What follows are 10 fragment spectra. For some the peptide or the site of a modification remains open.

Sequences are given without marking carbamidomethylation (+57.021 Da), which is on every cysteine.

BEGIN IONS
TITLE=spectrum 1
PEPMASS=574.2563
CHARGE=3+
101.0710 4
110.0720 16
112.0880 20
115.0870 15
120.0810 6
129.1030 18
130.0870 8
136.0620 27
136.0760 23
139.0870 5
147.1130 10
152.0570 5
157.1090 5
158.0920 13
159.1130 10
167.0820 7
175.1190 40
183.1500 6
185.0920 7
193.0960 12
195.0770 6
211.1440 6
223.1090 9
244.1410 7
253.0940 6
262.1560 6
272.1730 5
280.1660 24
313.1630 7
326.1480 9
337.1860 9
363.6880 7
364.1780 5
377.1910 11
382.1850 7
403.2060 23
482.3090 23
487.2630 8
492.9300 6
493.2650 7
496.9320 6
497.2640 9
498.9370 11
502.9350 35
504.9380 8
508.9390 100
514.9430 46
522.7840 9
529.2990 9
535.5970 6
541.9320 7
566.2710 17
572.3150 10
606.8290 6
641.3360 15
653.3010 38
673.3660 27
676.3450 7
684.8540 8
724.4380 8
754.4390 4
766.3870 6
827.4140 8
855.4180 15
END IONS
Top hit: RSS[Phospho]S[Phospho]VAGSRPGLSGSR [90%] or RS[Phospho]SS[Phospho]VAGSRPGLSGSR [10%]
Too few site-determining ions to place the modification firmly.
Mass error: +0.9 ppm | Bond coverage: 7 of 15 | Organism: Neurospora crassa | Stretches of unproven order: R1-S2, G7-R9, P10-G14
What each peak is under the best match:
175.1190 y1
262.1560 y2
673.3660 y7
337.1860 y7 2+
487.2630 y10 2+
522.7840 y11 2+
572.3150 y12 2+
244.1410 b2
157.1090 y1-H2O
158.0920 y1-NH3
606.8290 y13-H3PO4 2+
313.1630 b3-H3PO4
112.0880 imm. R-NH3

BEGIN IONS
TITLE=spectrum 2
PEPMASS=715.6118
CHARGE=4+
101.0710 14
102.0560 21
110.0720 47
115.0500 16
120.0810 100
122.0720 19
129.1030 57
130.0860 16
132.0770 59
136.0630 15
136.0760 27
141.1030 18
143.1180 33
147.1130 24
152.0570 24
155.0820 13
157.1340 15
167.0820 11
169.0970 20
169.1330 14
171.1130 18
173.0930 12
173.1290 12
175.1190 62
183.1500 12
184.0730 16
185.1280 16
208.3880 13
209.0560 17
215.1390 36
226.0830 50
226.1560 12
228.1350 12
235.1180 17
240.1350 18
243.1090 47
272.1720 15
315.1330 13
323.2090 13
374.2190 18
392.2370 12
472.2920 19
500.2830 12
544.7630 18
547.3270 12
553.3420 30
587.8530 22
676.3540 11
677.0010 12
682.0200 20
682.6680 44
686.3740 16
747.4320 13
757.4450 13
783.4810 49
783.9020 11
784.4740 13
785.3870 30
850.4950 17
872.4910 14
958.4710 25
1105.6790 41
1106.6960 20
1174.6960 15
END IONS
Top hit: NQSGISSSATEGPVGSKS[Phospho]PPKPLTPSIR [90%]
Mass error: +0.2 ppm | Bond coverage: 5 of 27 | Organism: Neurospora crassa | Stretches of unproven order: N1-Q2, S3-S18, P19-K21, P22-T24, P25-I27
What each peak is:
175.1190 y1
472.2920 y4
783.4810 y7
392.2370 y7 2+
1105.6790 y10
553.3420 y10 2+
243.1090 b2
228.1350 y4-NH3 2+
1174.6960 y11-H3PO4
587.8530 y11-H3PO4 2+
850.4950 y17-H3PO4 2+
226.0830 b2-NH3
785.3870 b17-H2O 2+
323.2090 internal PPK
101.0710 imm. Q
102.0560 imm. E

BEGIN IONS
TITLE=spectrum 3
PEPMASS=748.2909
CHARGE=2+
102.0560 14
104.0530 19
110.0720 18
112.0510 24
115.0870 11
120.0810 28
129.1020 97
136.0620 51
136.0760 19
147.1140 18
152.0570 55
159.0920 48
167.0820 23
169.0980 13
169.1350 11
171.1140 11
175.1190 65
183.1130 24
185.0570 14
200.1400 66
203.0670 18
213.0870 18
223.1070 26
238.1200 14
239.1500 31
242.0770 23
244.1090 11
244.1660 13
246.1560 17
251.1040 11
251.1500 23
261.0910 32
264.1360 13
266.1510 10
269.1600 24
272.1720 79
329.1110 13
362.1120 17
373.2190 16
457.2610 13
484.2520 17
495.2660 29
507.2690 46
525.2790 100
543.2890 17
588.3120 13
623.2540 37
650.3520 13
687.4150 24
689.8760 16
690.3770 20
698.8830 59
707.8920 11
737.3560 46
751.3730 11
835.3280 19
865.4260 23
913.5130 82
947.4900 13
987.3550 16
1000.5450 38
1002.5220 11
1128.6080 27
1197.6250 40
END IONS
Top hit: DSGSWGAPDPSS[Phospho]PR [80%] or DSGSWGAPDPS[Phospho]SPR [10%]
Too few site-determining ions to place the modification firmly.
Organism: Neurospora crassa
What each peak is under the best match:
175.1190 y1
272.1720 y2
623.2540 y5
835.3280 y7
203.0670 b2
525.2790 y5-H3PO4
737.3560 y7-H3PO4
865.4260 y9-H3PO4
185.0570 b2-H2O
242.0770 b3-H2O
329.1110 b4-H2O
159.0920 imm. W

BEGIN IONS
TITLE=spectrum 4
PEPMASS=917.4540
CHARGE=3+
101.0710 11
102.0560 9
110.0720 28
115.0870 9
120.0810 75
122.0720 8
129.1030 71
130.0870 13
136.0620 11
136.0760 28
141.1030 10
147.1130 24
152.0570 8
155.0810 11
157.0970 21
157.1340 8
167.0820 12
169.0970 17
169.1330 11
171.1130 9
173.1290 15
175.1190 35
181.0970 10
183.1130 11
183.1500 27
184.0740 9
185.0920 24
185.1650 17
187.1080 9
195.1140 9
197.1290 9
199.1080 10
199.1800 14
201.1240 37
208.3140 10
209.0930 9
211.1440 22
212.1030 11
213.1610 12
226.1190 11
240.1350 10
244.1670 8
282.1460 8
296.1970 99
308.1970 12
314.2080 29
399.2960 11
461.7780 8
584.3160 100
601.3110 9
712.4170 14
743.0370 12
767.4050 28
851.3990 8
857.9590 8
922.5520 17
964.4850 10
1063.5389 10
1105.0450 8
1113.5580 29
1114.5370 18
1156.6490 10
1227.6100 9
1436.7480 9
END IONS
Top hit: LSLIPSEES[Phospho]PSKMDFSPIKPPQSR [65%] or LSLIPS[Phospho]EESPSKMDFSPIKPPQSR [20%] or something else [15%]
Too few site-determining ions to place the modification firmly.
Organism: Neurospora crassa
What each peak is under the best match:
175.1190 y1
584.3160 y5
712.4170 y6
922.5520 y8
461.7780 y8 2+
1156.6490 y10
857.9590 y15 2+
201.1240 b2
314.2080 b3
1113.5580 y20-H3PO4 2+
183.1130 b2-H2O
296.1970 b3-H2O
173.1290 a2
157.0970 internal PS-CO
167.0820 internal PS-H2O
183.1500 internal IP-CO
185.0920 internal PS
195.1140 internal PP
211.1440 internal IP
226.1190 internal PQ
101.0710 imm. Q
102.0560 imm. E
120.0810 imm. F

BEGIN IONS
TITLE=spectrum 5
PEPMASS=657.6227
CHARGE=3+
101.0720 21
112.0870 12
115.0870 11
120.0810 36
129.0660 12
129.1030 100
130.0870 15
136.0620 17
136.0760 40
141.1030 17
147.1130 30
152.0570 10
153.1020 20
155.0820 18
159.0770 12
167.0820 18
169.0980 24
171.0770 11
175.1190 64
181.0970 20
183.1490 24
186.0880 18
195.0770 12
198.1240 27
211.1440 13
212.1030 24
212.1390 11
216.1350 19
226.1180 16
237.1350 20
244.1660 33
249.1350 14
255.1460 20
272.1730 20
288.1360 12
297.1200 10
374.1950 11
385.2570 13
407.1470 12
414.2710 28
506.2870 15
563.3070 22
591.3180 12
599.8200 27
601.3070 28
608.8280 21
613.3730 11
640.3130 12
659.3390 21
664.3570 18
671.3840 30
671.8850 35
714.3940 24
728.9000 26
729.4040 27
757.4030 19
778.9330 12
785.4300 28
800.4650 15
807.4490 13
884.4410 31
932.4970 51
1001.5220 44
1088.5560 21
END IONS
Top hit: AGT[Phospho]PISMPS[Phospho]PMQAQPAVK [65%] or AGTPIS[Phospho]MPS[Phospho]PMQAQPAVK [25%]
Too few site-determining ions to place the modification firmly.
Organism: Neurospora crassa
What each peak is under the best match:
147.1130 y1
414.2710 y4
613.3730 y6
129.0660 b2
129.1030 y1-H2O
130.0870 y1-NH3
212.1030 b3-H3PO4
640.3130 b7-H3PO4
101.0720 a2

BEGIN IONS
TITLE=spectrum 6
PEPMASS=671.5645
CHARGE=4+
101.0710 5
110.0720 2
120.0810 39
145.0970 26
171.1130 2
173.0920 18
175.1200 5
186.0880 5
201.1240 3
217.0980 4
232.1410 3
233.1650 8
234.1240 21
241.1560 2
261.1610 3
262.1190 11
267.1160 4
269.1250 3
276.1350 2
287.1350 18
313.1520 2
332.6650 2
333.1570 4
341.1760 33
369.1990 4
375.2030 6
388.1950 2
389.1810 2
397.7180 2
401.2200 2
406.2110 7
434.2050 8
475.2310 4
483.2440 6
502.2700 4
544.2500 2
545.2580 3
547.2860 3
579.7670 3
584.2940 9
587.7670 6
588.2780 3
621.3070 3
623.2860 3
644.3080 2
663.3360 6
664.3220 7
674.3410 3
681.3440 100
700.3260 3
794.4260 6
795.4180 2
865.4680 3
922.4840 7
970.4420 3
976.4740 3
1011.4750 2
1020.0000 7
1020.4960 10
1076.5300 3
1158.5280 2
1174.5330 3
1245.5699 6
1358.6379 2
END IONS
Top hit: TANFLSGSSRPQS[Phospho]SGGFGAIPTNHGR [25%] or TANFLSGSSRPQSS[Phospho]GGFGAIPTNHGR [25%] or TANFLSGS[Phospho]SRPQSSGGFGAIPTNHGR [20%] or TANFLSGSS[Phospho]RPQSSGGFGAIPTNHGR [20%]
Too few site-determining ions to place the modification firmly.
Organism: Neurospora crassa
What each peak is under the best match:
175.1200 y1
232.1410 y2
369.1990 y3
483.2440 y4
584.2940 y5
681.3440 y6
341.1760 y6 2+
794.4260 y7
397.7180 y7 2+
865.4680 y8
922.4840 y9
173.0920 b2
287.1350 b3
434.2050 b4
547.2860 b5
663.3360 y6-H2O
664.3220 y6-NH3
332.6650 y6-NH3 2+
976.4740 y20-H3PO4 2+
1020.0000 y21-H3PO4 2+
1076.5300 y22-H3PO4 2+
269.1250 b3-H2O
145.0970 a2
406.2110 a4
186.0880 internal AN
201.1240 internal LS
233.1650 internal FL-CO
234.1240 internal NF-CO
261.1610 internal FL
262.1190 internal NF
276.1350 internal FGA
313.1520 internal PTN
333.1570 internal ANF
375.2030 internal NFL
388.1950 internal GSSR
101.0710 imm. Q
110.0720 imm. H
120.0810 imm. F
1020.4960 y21-H3PO4 2+ 13C

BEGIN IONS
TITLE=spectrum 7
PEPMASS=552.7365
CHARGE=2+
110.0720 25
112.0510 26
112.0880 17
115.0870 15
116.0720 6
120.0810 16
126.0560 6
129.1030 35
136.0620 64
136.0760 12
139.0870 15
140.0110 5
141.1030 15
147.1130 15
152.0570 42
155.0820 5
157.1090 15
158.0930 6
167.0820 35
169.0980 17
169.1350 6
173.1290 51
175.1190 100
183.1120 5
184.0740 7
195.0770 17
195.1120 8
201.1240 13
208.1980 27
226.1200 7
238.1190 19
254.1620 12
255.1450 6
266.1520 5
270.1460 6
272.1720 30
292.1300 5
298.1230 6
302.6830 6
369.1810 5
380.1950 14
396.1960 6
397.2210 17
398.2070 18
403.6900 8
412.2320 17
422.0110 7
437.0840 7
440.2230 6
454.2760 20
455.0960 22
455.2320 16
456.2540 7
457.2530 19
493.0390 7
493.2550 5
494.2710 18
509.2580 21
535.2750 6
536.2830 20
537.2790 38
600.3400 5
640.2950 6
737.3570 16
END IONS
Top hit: SLS[Phospho]PMSTSSK [90%]
Mass error: +1.3 ppm | Bond coverage: 5 of 9 | Organism: Neurospora crassa | Stretches of unproven order: S1-L2, S6-S9
What each peak is:
147.1130 y1
509.2580 y5
640.2950 y6
737.3570 y7
369.1810 y7 2+
201.1240 b2
129.1030 y1-H2O
403.6900 y8-H3PO4 2+
183.1120 b2-H2O
270.1460 b3-H3PO4
173.1290 a2

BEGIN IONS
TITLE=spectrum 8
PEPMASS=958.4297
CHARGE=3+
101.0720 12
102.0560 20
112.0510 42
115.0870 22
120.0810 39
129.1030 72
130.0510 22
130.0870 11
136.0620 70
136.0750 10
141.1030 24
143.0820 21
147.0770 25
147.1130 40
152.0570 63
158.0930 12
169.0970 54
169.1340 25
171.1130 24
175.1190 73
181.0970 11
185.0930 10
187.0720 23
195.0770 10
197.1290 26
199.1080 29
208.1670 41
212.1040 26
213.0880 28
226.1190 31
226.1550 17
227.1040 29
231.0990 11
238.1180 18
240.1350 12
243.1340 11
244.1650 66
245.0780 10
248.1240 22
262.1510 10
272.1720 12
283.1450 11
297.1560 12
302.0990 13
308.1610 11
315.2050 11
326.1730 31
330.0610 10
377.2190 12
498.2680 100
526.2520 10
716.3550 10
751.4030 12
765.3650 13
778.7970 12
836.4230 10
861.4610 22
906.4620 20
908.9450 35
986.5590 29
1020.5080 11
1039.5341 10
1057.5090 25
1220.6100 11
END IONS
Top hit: ETIEAT[Phospho]PVEDSSSQVGEKPSPVYSEK [35%] or ETIEATPVEDSSS[Phospho]QVGEKPSPVYSEK [10%] or ETIEATPVEDSS[Phospho]SQVGEKPSPVYSEK [5%] or ETIEATPVEDS[Phospho]SSQVGEKPSPVYSEK [5%] or something else [45%]
Too few site-determining ions to place the modification firmly.
What each peak is under the best match:
147.1130 y1
526.2520 y4
906.4620 y8
1220.6100 y11
231.0990 b2
129.1030 y1-H2O
130.0870 y1-NH3
213.0880 b2-H2O
326.1730 b3-H2O
102.0560 a1
101.0720 imm. Q
136.0750 imm. Y

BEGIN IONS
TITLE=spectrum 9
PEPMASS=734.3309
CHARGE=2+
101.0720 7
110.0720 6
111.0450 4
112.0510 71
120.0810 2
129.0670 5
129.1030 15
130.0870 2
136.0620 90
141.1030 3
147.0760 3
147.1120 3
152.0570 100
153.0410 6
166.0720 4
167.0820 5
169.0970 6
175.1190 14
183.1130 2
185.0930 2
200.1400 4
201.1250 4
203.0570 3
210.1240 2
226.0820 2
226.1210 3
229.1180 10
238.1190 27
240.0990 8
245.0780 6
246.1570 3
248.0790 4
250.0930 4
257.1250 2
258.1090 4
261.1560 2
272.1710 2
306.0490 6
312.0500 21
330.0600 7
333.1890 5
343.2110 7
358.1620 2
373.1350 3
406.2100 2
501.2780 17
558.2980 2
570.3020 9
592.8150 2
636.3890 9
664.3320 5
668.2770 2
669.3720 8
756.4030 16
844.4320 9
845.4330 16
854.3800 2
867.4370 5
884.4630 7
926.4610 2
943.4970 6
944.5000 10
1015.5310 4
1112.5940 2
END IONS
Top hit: LDEQQSVS[Phospho]PASAR [99%]
Mass error: +4.8 ppm | Bond coverage: 8 of 12 | Organism: Neurospora crassa | Stretches of unproven order: L1-D2, S6-V7, P9-A10
What each peak is:
175.1190 y1
246.1570 y2
333.1890 y3
501.2780 y5
668.2770 y6
854.3800 y8
229.1180 b2
358.1620 b3
570.3020 y6-H3PO4
669.3720 y7-H3PO4
756.4030 y8-H3PO4
884.4630 y9-H3PO4
201.1250 a2
101.0720 imm. Q

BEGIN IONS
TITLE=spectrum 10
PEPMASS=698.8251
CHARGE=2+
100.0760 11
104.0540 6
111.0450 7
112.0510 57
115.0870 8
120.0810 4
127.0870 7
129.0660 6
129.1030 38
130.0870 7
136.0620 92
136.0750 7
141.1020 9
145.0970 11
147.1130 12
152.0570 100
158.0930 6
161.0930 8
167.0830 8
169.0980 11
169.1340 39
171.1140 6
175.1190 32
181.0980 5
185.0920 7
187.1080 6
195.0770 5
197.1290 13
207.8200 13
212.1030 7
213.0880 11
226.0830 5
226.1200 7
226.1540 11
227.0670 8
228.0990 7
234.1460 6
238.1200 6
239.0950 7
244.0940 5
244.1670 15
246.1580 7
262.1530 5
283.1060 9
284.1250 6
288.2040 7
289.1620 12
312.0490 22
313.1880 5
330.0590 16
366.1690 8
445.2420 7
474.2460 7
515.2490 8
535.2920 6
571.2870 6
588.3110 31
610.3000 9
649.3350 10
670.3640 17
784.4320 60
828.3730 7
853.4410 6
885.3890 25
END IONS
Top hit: SSSAS[Phospho]LPVPTQSR [65%] or S[Phospho]SSASLPVPTQSR [10%] or SSS[Phospho]ASLPVPTQSR [10%] or something else [15%]
Too few site-determining ions to place the modification firmly.
Organism: Neurospora crassa
What each peak is under the best match:
175.1190 y1
262.1530 y2
588.3110 y5
784.4320 y7
158.0930 y1-NH3
571.2870 y5-NH3
670.3640 y6-NH3
244.0940 b3-H2O
515.2490 b6-H3PO4

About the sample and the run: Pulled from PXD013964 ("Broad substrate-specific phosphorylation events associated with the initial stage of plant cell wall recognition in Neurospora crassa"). Material from Neurospora crassa was analysed. The proteins were cleaved with trypsin. MS used: Q Exactive.